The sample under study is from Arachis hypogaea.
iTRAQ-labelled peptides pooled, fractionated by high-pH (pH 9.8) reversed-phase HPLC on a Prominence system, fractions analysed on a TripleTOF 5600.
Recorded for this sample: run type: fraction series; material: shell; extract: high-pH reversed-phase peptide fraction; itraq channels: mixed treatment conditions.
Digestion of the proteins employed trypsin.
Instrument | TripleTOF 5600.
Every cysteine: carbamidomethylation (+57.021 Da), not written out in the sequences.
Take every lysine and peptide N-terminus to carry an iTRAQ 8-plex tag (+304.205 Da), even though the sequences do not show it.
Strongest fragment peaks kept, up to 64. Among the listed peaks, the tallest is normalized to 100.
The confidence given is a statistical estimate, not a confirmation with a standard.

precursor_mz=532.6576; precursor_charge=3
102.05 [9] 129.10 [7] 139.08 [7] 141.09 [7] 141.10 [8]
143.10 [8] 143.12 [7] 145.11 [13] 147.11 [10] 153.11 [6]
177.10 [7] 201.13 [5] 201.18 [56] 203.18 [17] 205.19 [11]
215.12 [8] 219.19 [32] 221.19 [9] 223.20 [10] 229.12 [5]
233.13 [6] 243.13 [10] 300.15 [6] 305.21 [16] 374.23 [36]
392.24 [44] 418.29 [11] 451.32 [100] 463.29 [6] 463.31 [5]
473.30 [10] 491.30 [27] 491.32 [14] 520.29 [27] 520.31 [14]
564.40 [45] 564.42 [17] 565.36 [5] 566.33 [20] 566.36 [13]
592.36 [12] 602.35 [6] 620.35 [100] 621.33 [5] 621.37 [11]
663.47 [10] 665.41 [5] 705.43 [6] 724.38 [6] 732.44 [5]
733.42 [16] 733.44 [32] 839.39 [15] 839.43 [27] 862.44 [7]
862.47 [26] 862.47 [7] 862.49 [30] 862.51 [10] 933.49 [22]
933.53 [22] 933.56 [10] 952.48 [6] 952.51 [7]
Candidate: SVELEAVLK - 99%
Share of listed intensity explained: 46%; Bonds covered: 8 of 8; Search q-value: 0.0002; Residues the ladder does not order: none
Peak labels: imm. E 102.05, internal-VE-CO 201.13, internal-VE 229.12, internal-EL 243.13, internal-EAV 300.15, tag ion 305.21, b(1) 392.24, y(1) 451.32, a(2) 463.31, b(2)-H2O 473.30, b(2) 491.30, y(2) 564.40, a(3) 592.36, b(3)-H2O 602.35, b(3) 620.35, y(3) 663.47, a(4) 705.43, b(4) 733.44, b(5) 862.49, b(6) 933.53
Probable co-eluting peptide: SAGFGDILADQSVDK, charge 4, m/z 533.54; its peaks: b(3) 520.31, y(3) 665.41, b(6) 839.43, b(7) 952.51